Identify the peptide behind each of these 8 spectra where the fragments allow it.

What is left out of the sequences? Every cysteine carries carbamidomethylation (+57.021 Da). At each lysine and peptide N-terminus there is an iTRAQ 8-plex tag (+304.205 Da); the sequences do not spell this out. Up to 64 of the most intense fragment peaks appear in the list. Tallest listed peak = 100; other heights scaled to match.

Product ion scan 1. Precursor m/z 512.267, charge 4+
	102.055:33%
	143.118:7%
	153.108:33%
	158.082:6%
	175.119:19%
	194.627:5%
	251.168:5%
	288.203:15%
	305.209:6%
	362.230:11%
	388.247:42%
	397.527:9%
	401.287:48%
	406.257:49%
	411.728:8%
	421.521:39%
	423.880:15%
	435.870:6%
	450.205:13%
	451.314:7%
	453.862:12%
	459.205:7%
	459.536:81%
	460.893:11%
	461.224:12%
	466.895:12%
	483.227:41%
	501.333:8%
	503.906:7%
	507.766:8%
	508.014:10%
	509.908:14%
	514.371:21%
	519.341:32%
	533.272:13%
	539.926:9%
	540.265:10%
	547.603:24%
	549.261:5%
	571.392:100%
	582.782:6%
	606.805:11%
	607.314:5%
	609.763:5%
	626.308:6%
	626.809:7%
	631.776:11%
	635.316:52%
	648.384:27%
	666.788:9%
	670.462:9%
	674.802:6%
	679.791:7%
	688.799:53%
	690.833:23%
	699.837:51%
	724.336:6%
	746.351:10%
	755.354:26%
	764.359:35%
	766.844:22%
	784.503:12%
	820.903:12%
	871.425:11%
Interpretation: TLEEGFAGDNVGILLR plus a calcium ion in place of two protons (+37.947 Da), site not determined
Estimated confidence: strong
From protein: Elongation factor Tu, chloroplastic (tufA, A0T0K6)
Fragment matches:
	102.055:33% <immonium E>
	143.118:7% <unknown>
	153.108:33% <unknown>
	158.082:6% <unknown>
	175.119:19% <y1>
	194.627:5% <unknown>
	251.168:5% <unknown>
	288.203:15% <y2>
	305.209:6% <unknown>
	362.230:11% <unknown>
	388.247:42% <unknown>
	397.527:9% <unknown>
	401.287:48% <y3>
	406.257:49% <b1>
	411.728:8% <unknown>
	421.521:39% <unknown>
	423.880:15% <unknown>
	435.870:6% <unknown>
	450.205:13% <unknown>
	451.314:7% <unknown>
	453.862:12% <unknown>
	459.205:7% <unknown>
	459.536:81% <unknown>
	460.893:11% <unknown>
	461.224:12% <unknown>
	466.895:12% <unknown>
	483.227:41% <unknown>
	501.333:8% <b2-H2O>
	503.906:7% <unknown>
	507.766:8% <parent-H2O++++>
	508.014:10% <parent-NH3++++>
	509.908:14% <unknown>
	514.371:21% <y4>
	519.341:32% <b2>
	533.272:13% <y10++>
	539.926:9% <unknown>
	540.265:10% <unknown>
	547.603:24% <unknown>
	549.261:5% <unknown>
	571.392:100% <y5>
	582.782:6% <unknown>
	606.805:11% <y11++>
	607.314:5% <unknown>
	609.763:5% <unknown>
	626.308:6% <y12-H2O++>
	626.809:7% <y12-NH3++>
	631.776:11% <unknown>
	635.316:52% <y12++>
	648.384:27% <b3>
	666.788:9% <unknown>
	670.462:9% <y6>
	674.802:6% <unknown>
	679.791:7% <unknown>
	688.799:53% <unknown>
	690.833:23% <y13-H2O++>
	699.837:51% <y13++>
	724.336:6% <unknown>
	746.351:10% <unknown>
	755.354:26% <y14-H2O++>
	764.359:35% <y14++>
	766.844:22% <unknown>
	784.503:12% <y7>
	820.903:12% <y15++>
	871.425:11% <unknown>

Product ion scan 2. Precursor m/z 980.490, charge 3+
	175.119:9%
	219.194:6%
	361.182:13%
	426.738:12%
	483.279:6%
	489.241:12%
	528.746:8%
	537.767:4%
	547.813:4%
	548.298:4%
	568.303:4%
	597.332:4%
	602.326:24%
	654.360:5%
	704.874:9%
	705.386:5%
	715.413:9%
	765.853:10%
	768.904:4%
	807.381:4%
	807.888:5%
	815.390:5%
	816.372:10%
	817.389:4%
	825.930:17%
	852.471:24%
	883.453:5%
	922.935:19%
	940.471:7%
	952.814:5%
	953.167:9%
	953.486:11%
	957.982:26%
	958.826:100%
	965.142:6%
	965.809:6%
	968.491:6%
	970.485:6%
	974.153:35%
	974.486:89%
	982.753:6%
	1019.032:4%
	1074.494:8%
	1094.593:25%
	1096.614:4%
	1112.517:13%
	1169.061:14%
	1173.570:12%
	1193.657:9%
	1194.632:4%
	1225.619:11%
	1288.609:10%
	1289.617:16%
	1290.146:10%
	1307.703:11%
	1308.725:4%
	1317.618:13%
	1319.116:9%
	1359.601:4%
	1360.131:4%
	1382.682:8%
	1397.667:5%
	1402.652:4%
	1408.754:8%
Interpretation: SEM(ox)FSTAVDNQTNVEIHILQGER with an M+1 precursor
Estimated confidence: very strong
Modified residues: oxidation on M3
Molecular formula: C117[13C]7H200N35[15N]O44S
From protein: Chaperone protein dnaK (dnaK, A0T0H7)
Residues whose order the peaks leave open: S1-F4, G21-E22
Fragment matches:
	175.119:9% <y1>
	219.194:6% <unknown>
	361.182:13% <y3>
	426.738:12% <y7++>
	483.279:6% <y8++>
	489.241:12% <y4>
	528.746:8% <unknown>
	537.767:4% <unknown>
	547.813:4% <unknown>
	548.298:4% <unknown>
	568.303:4% <unknown>
	597.332:4% <y10++>
	602.326:24% <y5>
	654.360:5% <y11++>
	704.874:9% <y12++>
	705.386:5% <unknown>
	715.413:9% <y6>
	765.853:10% <unknown>
	768.904:4% <y13++>
	807.381:4% <unknown>
	807.888:5% <unknown>
	815.390:5% <b4>
	816.372:10% <unknown>
	817.389:4% <unknown>
	825.930:17% <y14++>
	852.471:24% <y7>
	883.453:5% <y15++>
	922.935:19% <unknown>
	940.471:7% <unknown>
	952.814:5% <unknown>
	953.167:9% <unknown>
	953.486:11% <unknown>
	957.982:26% <unknown>
	958.826:100% <parent-CH4SO+++>
	965.142:6% <unknown>
	965.809:6% <unknown>
	968.491:6% <y17++>
	970.485:6% <unknown>
	974.153:35% <parent-H2O+++>
	974.486:89% <parent-NH3+++>
	982.753:6% <unknown>
	1019.032:4% <y18++>
	1074.494:8% <b7>
	1094.593:25% <y9>
	1096.614:4% <unknown>
	1112.517:13% <b17++>
	1169.061:14% <b18++>
	1173.570:12% <b8>
	1193.657:9% <y10>
	1194.632:4% <unknown>
	1225.619:11% <b19++>
	1288.609:10% <b9>
	1289.617:16% <b20++>
	1290.146:10% <unknown>
	1307.703:11% <y11>
	1308.725:4% <unknown>
	1317.618:13% <unknown>
	1319.116:9% <unknown>
	1359.601:4% <unknown>
	1360.131:4% <unknown>
	1382.682:8% <b22++>
	1397.667:5% <unknown>
	1402.652:4% <b10>
	1408.754:8% <y12>

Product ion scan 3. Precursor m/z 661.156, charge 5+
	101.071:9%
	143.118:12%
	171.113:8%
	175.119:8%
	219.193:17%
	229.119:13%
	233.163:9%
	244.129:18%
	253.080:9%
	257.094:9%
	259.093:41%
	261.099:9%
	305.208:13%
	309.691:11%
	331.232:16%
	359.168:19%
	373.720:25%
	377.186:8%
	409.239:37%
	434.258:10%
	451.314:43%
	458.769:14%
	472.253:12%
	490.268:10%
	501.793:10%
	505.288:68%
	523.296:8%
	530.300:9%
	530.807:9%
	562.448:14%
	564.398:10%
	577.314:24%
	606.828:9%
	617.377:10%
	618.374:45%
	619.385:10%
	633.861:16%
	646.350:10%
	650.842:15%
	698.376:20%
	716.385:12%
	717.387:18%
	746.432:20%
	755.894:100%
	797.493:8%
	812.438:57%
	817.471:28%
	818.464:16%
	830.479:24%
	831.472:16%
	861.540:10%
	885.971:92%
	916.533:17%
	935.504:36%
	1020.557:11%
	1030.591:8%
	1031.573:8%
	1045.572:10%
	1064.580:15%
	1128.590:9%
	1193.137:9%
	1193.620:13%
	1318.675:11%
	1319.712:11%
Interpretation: EAIQAVEESGIVFIDEIDKICSAR with an M+1 precursor
Estimated confidence: very strong
Modified residues: only the fixed ones
Molecular formula: C130[13C]14H238N36[15N]2O47S
From protein: ATP-dependent protease ATPase subunit HslU (PHATR_41790, B5Y4Z9)
Residues whose order the peaks leave open: E8-S9, D18-A23
Fragment matches:
	101.071:9% <immonium Q>
	143.118:12% <internal-AV-CO>
	171.113:8% <internal-AV>
	175.119:8% <y1>
	219.193:17% <unknown>
	229.119:13% <internal-VE>
	233.163:9% <unknown>
	244.129:18% <unknown>
	253.080:9% <unknown>
	257.094:9% <unknown>
	259.093:41% <internal-EE>
	261.099:9% <unknown>
	305.208:13% <unknown>
	309.691:11% <unknown>
	331.232:16% <unknown>
	359.168:19% <unknown>
	373.720:25% <unknown>
	377.186:8% <unknown>
	409.239:37% <unknown>
	434.258:10% <b1>
	451.314:43% <unknown>
	458.769:14% <unknown>
	472.253:12% <unknown>
	490.268:10% <unknown>
	501.793:10% <unknown>
	505.288:68% <b2>
	523.296:8% <unknown>
	530.300:9% <unknown>
	530.807:9% <unknown>
	562.448:14% <unknown>
	564.398:10% <unknown>
	577.314:24% <y7++>
	606.828:9% <unknown>
	617.377:10% <unknown>
	618.374:45% <b3>
	619.385:10% <unknown>
	633.861:16% <y8++>
	646.350:10% <unknown>
	650.842:15% <unknown>
	698.376:20% <y9++>
	716.385:12% <unknown>
	717.387:18% <unknown>
	746.432:20% <b4>
	755.894:100% <y10++>
	797.493:8% <unknown>
	812.438:57% <y11++>
	817.471:28% <b5>
	818.464:16% <unknown>
	830.479:24% <unknown>
	831.472:16% <unknown>
	861.540:10% <unknown>
	885.971:92% <y12++>
	916.533:17% <b6>
	935.504:36% <y13++>
	1020.557:11% <y15++>
	1030.591:8% <unknown>
	1031.573:8% <unknown>
	1045.572:10% <b7>
	1064.580:15% <unknown>
	1128.590:9% <y17++>
	1193.137:9% <unknown>
	1193.620:13% <unknown>
	1318.675:11% <b10>
	1319.712:11% <unknown>

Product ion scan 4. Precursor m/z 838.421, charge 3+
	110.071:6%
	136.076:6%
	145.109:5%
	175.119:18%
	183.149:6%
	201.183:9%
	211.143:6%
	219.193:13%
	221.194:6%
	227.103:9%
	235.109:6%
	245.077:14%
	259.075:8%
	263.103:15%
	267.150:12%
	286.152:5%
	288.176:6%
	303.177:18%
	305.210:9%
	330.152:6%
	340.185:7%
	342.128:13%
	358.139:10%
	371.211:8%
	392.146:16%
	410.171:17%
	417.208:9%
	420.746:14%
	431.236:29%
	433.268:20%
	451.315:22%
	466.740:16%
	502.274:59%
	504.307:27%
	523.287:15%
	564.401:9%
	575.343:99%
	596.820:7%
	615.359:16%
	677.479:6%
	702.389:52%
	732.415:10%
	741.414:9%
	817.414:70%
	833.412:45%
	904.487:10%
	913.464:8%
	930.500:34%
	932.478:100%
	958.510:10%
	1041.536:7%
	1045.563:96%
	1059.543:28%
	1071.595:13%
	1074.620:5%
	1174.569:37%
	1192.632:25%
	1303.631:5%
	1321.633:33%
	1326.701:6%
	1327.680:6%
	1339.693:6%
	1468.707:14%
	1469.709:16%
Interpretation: unassigned

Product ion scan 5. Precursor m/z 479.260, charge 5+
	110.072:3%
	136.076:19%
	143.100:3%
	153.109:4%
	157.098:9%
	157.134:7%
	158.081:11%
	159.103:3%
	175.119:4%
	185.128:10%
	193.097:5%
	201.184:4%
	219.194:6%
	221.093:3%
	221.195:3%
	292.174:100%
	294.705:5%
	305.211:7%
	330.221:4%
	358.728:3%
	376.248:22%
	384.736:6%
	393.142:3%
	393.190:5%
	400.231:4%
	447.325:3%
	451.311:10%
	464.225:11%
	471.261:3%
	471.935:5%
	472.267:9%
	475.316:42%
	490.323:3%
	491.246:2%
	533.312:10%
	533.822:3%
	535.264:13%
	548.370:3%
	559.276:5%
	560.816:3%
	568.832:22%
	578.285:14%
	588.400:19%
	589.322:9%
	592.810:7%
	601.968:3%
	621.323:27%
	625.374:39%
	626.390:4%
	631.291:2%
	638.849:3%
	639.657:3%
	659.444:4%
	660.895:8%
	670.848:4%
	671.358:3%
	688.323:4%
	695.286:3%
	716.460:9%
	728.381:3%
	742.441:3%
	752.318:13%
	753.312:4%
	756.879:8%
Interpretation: AVIAGYGDVGKGCAAAM(ox)R with an M+1 precursor
Estimated confidence: very strong
Modified residues: oxidation on M17
Molecular formula: C88[13C]14H171N29[15N]2O30S2
From protein: Adenosylhomocysteinase (PHATRDRAFT_18319, B7FT14)
Residues whose order the peaks leave open: A16-M17
Fragment matches:
	110.072:3% <unknown>
	136.076:19% <immonium Y>
	143.100:3% <unknown>
	153.109:4% <unknown>
	157.098:9% <internal-VG>
	157.134:7% <internal-IA-CO>
	158.081:11% <unknown>
	159.103:3% <unknown>
	175.119:4% <y1>
	185.128:10% <internal-IA>
	193.097:5% <internal-GY-CO>
	201.184:4% <unknown>
	219.194:6% <unknown>
	221.093:3% <internal-GY>
	221.195:3% <unknown>
	292.174:100% <unknown>
	294.705:5% <unknown>
	305.211:7% <whole tag>
	330.221:4% <unknown>
	358.728:3% <unknown>
	376.248:22% <b1>
	384.736:6% <unknown>
	393.142:3% <internal-GYGD>
	393.190:5% <y3>
	400.231:4% <y4-CH4SO>
	447.325:3% <a2>
	451.311:10% <unknown>
	464.225:11% <y4>
	471.261:3% <unknown>
	471.935:5% <unknown>
	472.267:9% <unknown>
	475.316:42% <b2>
	490.323:3% <unknown>
	491.246:2% <unknown>
	533.312:10% <unknown>
	533.822:3% <unknown>
	535.264:13% <y5>
	548.370:3% <unknown>
	559.276:5% <y13+++>
	560.816:3% <y8-CH4SO++>
	568.832:22% <unknown>
	578.285:14% <y14+++>
	588.400:19% <b3>
	589.322:9% <y9-CH4SO++>
	592.810:7% <y8++>
	601.968:3% <y15+++>
	621.323:27% <y9++>
	625.374:39% <unknown>
	626.390:4% <unknown>
	631.291:2% <unknown>
	638.849:3% <unknown>
	639.657:3% <y16+++>
	659.444:4% <b4>
	660.895:8% <unknown>
	670.848:4% <y10++>
	671.358:3% <unknown>
	688.323:4% <unknown>
	695.286:3% <y6>
	716.460:9% <b5>
	728.381:3% <y11++>
	742.441:3% <unknown>
	752.318:13% <y7>
	753.312:4% <unknown>
	756.879:8% <y12++>

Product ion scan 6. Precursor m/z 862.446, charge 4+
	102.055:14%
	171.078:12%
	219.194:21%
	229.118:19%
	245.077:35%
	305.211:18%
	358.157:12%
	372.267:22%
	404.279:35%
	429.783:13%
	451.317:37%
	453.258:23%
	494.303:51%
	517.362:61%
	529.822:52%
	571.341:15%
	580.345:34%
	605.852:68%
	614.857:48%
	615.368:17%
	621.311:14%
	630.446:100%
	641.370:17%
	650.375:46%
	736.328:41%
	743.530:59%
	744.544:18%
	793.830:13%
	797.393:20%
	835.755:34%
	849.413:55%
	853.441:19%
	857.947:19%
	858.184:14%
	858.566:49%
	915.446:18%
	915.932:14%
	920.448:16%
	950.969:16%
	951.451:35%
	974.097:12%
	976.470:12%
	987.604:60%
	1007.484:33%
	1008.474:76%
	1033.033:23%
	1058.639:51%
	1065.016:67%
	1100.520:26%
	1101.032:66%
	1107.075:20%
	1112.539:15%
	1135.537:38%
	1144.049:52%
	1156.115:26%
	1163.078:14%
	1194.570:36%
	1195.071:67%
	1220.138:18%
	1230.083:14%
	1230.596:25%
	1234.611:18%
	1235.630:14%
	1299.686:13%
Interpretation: VLLLDEATSALDAESEHLVQSAIDDM(ox)LAR with an M+1 precursor
Estimated confidence: very strong
Modified residues: oxidation on M26
Molecular formula: C140[13C]7H245N38[15N]O53S
From protein: Uncharacterized protein (PHATRDRAFT_20026, B7FY43)
Residues whose order the peaks leave open: E14-L18, D25-R29
Fragment matches:
	102.055:14% <immonium E>
	171.078:12% <unknown>
	219.194:21% <unknown>
	229.118:19% <internal-LD>
	245.077:35% <internal-DE>
	305.211:18% <whole tag>
	358.157:12% <unknown>
	372.267:22% <unknown>
	404.279:35% <b1>
	429.783:13% <unknown>
	451.317:37% <unknown>
	453.258:23% <unknown>
	494.303:51% <unknown>
	517.362:61% <b2>
	529.822:52% <unknown>
	571.341:15% <unknown>
	580.345:34% <unknown>
	605.852:68% <unknown>
	614.857:48% <unknown>
	615.368:17% <unknown>
	621.311:14% <y5>
	630.446:100% <b3>
	641.370:17% <unknown>
	650.375:46% <unknown>
	736.328:41% <y6>
	743.530:59% <b4>
	744.544:18% <unknown>
	793.830:13% <unknown>
	797.393:20% <unknown>
	835.755:34% <unknown>
	849.413:55% <y7>
	853.441:19% <unknown>
	857.947:19% <parent-NH3++++>
	858.184:14% <unknown>
	858.566:49% <b5>
	915.446:18% <y16++>
	915.932:14% <unknown>
	920.448:16% <y8>
	950.969:16% <y17++>
	951.451:35% <unknown>
	974.097:12% <unknown>
	976.470:12% <y18-CH4SO++>
	987.604:60% <b6>
	1007.484:33% <y9>
	1008.474:76% <y18++>
	1033.033:23% <unknown>
	1058.639:51% <b7>
	1065.016:67% <y19++>
	1100.520:26% <y20++>
	1101.032:66% <unknown>
	1107.075:20% <unknown>
	1112.539:15% <unknown>
	1135.537:38% <y10>
	1144.049:52% <y21++>
	1156.115:26% <b19++>
	1163.078:14% <unknown>
	1194.570:36% <y22++>
	1195.071:67% <y22++ iso1>
	1220.138:18% <b20++>
	1230.083:14% <y23++>
	1230.596:25% <unknown>
	1234.611:18% <y11>
	1235.630:14% <unknown>
	1299.686:13% <unknown>

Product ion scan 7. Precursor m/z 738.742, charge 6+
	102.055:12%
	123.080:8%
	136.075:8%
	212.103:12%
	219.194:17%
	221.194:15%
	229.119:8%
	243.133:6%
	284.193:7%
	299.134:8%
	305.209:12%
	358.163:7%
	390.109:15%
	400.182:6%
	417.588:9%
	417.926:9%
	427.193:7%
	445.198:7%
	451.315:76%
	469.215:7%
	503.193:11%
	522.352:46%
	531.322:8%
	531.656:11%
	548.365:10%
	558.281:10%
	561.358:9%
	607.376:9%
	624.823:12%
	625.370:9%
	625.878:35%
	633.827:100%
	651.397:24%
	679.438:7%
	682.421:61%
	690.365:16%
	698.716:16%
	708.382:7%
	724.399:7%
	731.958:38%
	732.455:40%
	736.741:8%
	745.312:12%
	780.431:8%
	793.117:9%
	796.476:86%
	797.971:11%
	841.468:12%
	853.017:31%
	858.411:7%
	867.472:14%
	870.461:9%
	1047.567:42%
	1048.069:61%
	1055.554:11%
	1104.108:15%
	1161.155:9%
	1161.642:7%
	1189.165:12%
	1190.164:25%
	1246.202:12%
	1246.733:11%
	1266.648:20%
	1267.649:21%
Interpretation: AKIEAELVEICNDILGIIEDSLIPNSTSEEAK with an M+1 precursor
Estimated confidence: very strong
Modified residues: only the fixed ones
Molecular formula: C172[13C]21H325N46[15N]3O65S
From protein: 14-3-3 domain-containing protein (PTTT1_LOCUS22223, A0A8J9X2B9)
Residues whose order the peaks leave open: A1-A5, C11-D13, L15-G16, I17-L22, P24-N25, S26-T27
Fragment matches:
	102.055:12% <immonium E>
	123.080:8% <unknown>
	136.075:8% <unknown>
	212.103:12% <internal-PN>
	219.194:17% <unknown>
	221.194:15% <unknown>
	229.119:8% <internal-VE>
	243.133:6% <internal-IE>
	284.193:7% <internal-ILG>
	299.134:8% <internal-PNS>
	305.209:12% <whole tag>
	358.163:7% <unknown>
	390.109:15% <internal-CND>
	400.182:6% <internal-PNST>
	417.588:9% <unknown>
	417.926:9% <unknown>
	427.193:7% <unknown>
	445.198:7% <unknown>
	451.315:76% <y1>
	469.215:7% <unknown>
	503.193:11% <internal-ICND>
	522.352:46% <y2>
	531.322:8% <unknown>
	531.656:11% <unknown>
	548.365:10% <unknown>
	558.281:10% <unknown>
	561.358:9% <b5++>
	607.376:9% <unknown>
	624.823:12% <y9-H2O++>
	625.370:9% <unknown>
	625.878:35% <b6++>
	633.827:100% <y9++>
	651.397:24% <y3>
	679.438:7% <unknown>
	682.421:61% <b7++>
	690.365:16% <y10++>
	698.716:16% <unknown>
	708.382:7% <unknown>
	724.399:7% <unknown>
	731.958:38% <b8++>
	732.455:40% <b8++ iso1>
	736.741:8% <unknown>
	745.312:12% <unknown>
	780.431:8% <y4>
	793.117:9% <unknown>
	796.476:86% <b9++>
	797.971:11% <unknown>
	841.468:12% <unknown>
	853.017:31% <b10++>
	858.411:7% <unknown>
	867.472:14% <y5>
	870.461:9% <unknown>
	1047.567:42% <b13++>
	1048.069:61% <b13++ iso1>
	1055.554:11% <y7>
	1104.108:15% <b14++>
	1161.155:9% <unknown>
	1161.642:7% <unknown>
	1189.165:12% <b16++>
	1190.164:25% <unknown>
	1246.202:12% <unknown>
	1246.733:11% <unknown>
	1266.648:20% <y9>
	1267.649:21% <y9 iso1>

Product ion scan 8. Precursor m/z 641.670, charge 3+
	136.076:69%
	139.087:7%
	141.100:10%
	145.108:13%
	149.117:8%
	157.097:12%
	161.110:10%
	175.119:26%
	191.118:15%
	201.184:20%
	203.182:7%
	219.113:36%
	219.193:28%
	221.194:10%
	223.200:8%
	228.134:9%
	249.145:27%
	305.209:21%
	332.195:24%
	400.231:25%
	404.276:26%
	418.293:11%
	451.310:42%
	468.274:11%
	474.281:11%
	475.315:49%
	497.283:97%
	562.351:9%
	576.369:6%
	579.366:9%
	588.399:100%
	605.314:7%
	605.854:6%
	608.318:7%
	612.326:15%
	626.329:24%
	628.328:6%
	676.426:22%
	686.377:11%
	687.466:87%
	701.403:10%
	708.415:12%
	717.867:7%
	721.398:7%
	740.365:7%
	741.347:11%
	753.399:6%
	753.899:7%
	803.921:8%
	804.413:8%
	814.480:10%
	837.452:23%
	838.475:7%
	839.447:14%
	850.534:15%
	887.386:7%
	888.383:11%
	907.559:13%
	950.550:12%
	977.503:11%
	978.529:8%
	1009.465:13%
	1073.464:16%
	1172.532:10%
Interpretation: VALVYGQM(ox)N(deam)EPPGAR
Estimated confidence: strong
Modified residues: oxidation on M8 and deamidation on N9
Molecular formula: C77[13C]7H135N22[15N]O26S
From protein: ATP synthase subunit beta, chloroplastic (atpB, A0T0D2)
Residues whose order the peaks leave open: P12-A14
Fragment matches:
	136.076:69% <immonium Y>
	139.087:7% <unknown>
	141.100:10% <unknown>
	145.108:13% <unknown>
	149.117:8% <unknown>
	157.097:12% <unknown>
	161.110:10% <unknown>
	175.119:26% <y1>
	191.118:15% <unknown>
	201.184:20% <unknown>
	203.182:7% <unknown>
	219.113:36% <unknown>
	219.193:28% <unknown>
	221.194:10% <unknown>
	223.200:8% <unknown>
	228.134:9% <unknown>
	249.145:27% <y5++>
	305.209:21% <unknown>
	332.195:24% <unknown>
	400.231:25% <y4>
	404.276:26% <b1>
	418.293:11% <unknown>
	451.310:42% <unknown>
	468.274:11% <unknown>
	474.281:11% <unknown>
	475.315:49% <b2>
	497.283:97% <y5>
	562.351:9% <unknown>
	576.369:6% <unknown>
	579.366:9% <unknown>
	588.399:100% <b3>
	605.314:7% <unknown>
	605.854:6% <unknown>
	608.318:7% <y6-H2O>
	612.326:15% <unknown>
	626.329:24% <y6>
	628.328:6% <unknown>
	676.426:22% <unknown>
	686.377:11% <unknown>
	687.466:87% <b4>
	701.403:10% <unknown>
	708.415:12% <unknown>
	717.867:7% <unknown>
	721.398:7% <unknown>
	740.365:7% <unknown>
	741.347:11% <y7>
	753.399:6% <unknown>
	753.899:7% <unknown>
	803.921:8% <unknown>
	804.413:8% <unknown>
	814.480:10% <unknown>
	837.452:23% <unknown>
	838.475:7% <unknown>
	839.447:14% <unknown>
	850.534:15% <b5>
	887.386:7% <unknown>
	888.383:11% <y8>
	907.559:13% <b6>
	950.550:12% <unknown>
	977.503:11% <unknown>
	978.529:8% <unknown>
	1009.465:13% <y10-CH4SO>
	1073.464:16% <y10>
	1172.532:10% <y11-CH4SO>

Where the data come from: In terms of species, the sample is from Phaeodactylum tricornutum. The proteins underwent trypsin digestion. The instrument used was LTQ Orbitrap Velos.